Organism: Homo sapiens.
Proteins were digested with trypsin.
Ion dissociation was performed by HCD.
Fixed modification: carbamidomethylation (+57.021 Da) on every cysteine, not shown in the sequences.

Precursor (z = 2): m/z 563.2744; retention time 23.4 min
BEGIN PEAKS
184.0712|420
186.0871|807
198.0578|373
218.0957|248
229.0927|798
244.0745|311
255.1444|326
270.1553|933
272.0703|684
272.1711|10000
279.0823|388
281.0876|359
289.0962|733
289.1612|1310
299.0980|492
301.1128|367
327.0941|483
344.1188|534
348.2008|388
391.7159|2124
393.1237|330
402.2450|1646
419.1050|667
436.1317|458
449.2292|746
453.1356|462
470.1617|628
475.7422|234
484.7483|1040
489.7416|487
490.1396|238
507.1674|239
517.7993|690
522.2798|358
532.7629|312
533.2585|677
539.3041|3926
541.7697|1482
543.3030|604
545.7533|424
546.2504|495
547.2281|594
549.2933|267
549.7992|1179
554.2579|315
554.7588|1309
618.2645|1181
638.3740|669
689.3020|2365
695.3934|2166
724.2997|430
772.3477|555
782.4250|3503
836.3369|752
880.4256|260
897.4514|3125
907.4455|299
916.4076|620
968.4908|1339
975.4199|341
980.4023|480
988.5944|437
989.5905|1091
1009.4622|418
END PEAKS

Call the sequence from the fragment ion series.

For the precursor at m/z 563.2744 in charge state 2+, the neutral mass is 1124.534 Da.

y series, C-terminal residue first, counted from water plus a proton (19.018):
y2 289.1612: +270.1434 = possibly N + R
y3 402.2450: +113.0838 = L/I
y4 539.3041: +137.0591 = H
y5 638.3740: +99.0699 = V
y6 695.3934: +57.0194 = G
y7 782.4250: +87.0316 = S
y8 897.4514: +115.0264 = D
y9 968.4908: +71.0394 = A
How far from the last y ion to MH+? 157.05 = N with the terminal +43.01

b series | from N-terminus | start H+ (1.007):
b2 229.0927: +228.0854 = possibly M + P, or N + N
b3 344.1188: +115.0261 = D
b? 724.2997: +380.1809 = a gap, left open
Step from the last b ion to MH+ less water: 383.23 = a gap, left open

What the steps support is (carb)-NADSGVHL(270.1434 Da); they leave the rest open. L is written for L/I.

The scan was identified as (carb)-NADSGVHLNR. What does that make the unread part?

- NR: calculated 270.144, observed 270.1434
The whole peptide comes to 1124.532 Da, against 1124.534 measured.

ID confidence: very strong
Peaks accounted for: b2 = 229.0927, y2 = 289.1612, b3-NH3 = 327.0941, b3 = 344.1188, y6²⁺ = 348.2008, y7²⁺ = 391.7159, y3 = 402.2450, y8²⁺ = 449.2292, b5-H2O = 470.1617, y9-H2O²⁺ = 475.7422, y9²⁺ = 484.7483, y4-NH3 = 522.2798, y4 = 539.3041, precursor-NH3²⁺ = 554.7588, y5 = 638.3740, y6 = 695.3934, b7 = 724.2997, y7 = 782.4250, y8-NH3 = 880.4256, y8 = 897.4514, y9 = 968.4908